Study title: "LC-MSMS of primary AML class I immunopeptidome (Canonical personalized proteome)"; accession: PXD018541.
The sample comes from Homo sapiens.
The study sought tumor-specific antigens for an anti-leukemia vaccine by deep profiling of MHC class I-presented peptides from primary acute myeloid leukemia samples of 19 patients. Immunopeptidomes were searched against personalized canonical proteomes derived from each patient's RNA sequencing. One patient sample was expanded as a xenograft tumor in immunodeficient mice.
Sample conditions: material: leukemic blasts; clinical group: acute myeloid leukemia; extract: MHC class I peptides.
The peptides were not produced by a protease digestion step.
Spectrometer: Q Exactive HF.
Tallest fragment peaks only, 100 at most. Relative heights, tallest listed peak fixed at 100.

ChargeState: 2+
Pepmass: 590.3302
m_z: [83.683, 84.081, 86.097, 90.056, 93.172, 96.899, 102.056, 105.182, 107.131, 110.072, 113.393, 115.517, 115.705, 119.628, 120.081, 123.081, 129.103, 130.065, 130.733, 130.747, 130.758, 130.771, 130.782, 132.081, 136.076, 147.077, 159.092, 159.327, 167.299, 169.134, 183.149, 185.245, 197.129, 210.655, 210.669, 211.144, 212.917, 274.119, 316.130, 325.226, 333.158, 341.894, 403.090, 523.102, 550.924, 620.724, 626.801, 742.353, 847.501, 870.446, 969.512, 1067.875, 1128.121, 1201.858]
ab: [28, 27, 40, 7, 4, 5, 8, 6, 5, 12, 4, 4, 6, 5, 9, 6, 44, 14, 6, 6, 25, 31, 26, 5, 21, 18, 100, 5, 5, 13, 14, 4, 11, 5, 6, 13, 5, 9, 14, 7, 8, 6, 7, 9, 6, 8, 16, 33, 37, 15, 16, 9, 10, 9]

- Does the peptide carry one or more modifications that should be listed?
  No.

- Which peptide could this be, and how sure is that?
  LPVKPPAGSWGA
Confidence: 0.99
Other candidates: none close

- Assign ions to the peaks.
  90.056 = y1, 147.077 = y2, 333.158 = y3, 742.353 = y8, 870.446 = y9, 969.512 = y10, 211.144 = b2, 847.501 = b9, 183.149 = a2, 325.226 = PVK internal, 84.081 = immonium K-NH3, 86.097 = immonium L/I, 159.092 = immonium W